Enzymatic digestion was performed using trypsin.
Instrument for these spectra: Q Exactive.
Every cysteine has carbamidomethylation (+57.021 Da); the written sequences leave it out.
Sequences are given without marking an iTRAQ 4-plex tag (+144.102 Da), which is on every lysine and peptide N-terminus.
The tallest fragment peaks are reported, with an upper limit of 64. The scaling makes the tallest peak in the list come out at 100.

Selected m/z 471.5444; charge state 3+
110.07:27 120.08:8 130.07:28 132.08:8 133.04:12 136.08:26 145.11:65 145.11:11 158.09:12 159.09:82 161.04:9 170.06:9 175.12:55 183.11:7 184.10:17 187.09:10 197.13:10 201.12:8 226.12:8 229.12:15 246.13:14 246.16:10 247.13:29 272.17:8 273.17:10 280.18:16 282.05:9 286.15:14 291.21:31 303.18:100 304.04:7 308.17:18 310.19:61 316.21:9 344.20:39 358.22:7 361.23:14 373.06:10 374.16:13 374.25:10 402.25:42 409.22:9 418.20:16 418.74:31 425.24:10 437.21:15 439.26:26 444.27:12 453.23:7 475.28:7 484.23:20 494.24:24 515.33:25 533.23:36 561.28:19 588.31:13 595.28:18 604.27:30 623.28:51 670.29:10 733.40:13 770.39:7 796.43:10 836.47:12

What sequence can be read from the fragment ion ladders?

The precursor m/z of 471.5444 at charge 3+ translates to a neutral mass of 1411.611 Da.

Reading the y ions from the C-terminus, with water plus a proton (19.018) as the start:
y1 175.12: +156.10 = R
y2 303.18: +128.06 = Q
y3 418.20: +115.02 = D
y4 533.23: +115.03 = D
y5 604.27: +71.04 = A
Delta (MH+ - last y): 808.35 = a stretch that the mass alone does not identify

b ions read from the N-terminal end; the starting point is a proton (1.007):
b1 308.17: +307.16 = Y with the terminal +144.10
b2 437.21: +129.04 = E
b3 494.24: +57.03 = G
b4 623.28: +129.04 = E

From b 623.28, y 604.27 and the neutral mass: 186.08 = W

The peptide matched here is YEGEWADDQR; its mass is calculated as 1411.613 Da.

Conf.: 0.99
Assignments: [(136.08, "immonium Y"), (145.11, "whole tag"), (158.09, "y1-NH3"), (159.09, "immonium W"), (175.12, "y1"), (280.18, "a1"), (286.15, "y2-NH3"), (303.18, "y2"), (308.17, "b1"), (409.22, "a2"), (418.20, "y3"), (437.21, "b2"), (494.24, "b3"), (533.23, "y4"), (595.28, "a4"), (604.27, "y5"), (623.28, "b4")]